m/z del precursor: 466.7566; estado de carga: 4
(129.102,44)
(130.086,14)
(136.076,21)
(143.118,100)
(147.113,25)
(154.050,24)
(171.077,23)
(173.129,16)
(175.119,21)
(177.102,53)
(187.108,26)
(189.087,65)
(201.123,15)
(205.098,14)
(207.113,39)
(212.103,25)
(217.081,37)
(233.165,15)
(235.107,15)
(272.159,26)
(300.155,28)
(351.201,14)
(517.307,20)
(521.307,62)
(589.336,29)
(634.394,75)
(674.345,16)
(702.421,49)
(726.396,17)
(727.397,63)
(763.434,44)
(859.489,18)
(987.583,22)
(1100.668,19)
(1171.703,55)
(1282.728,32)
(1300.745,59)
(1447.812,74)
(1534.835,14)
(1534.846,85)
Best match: SELSFEALKEELKNVK - 0.99
Calculated mass: 1862.9989 Da | Precursor mass error: -0.9 ppm | Cleavages seen: 9 of 15 | Protein's organism: Nematostella vectensis
Assignments: {"y(1)-H2O": 129.102, "y(1)-NH3": 130.086, "y(1)": 147.113, "a(2)": 189.087, "b(2)": 217.081, "y(7)": 859.489, "y(8)": 987.583, "y(9)": 1100.668, "y(10)": 1171.703, "y(11)-H2O": 1282.728, "y(11)": 1300.745, "y(12)": 1447.812, "y(13)": 1534.846}

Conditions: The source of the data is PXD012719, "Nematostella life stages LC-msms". The sample comes from Nematostella vectensis. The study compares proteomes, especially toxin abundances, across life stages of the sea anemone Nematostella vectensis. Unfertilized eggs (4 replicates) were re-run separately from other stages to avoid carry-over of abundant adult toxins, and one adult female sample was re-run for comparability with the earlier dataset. The digesting enzyme was trypsin. What were the spectra measured on? Q Exactive. Where isotope peaks gave a fragment's charge, it was converted to its singly charged m/z.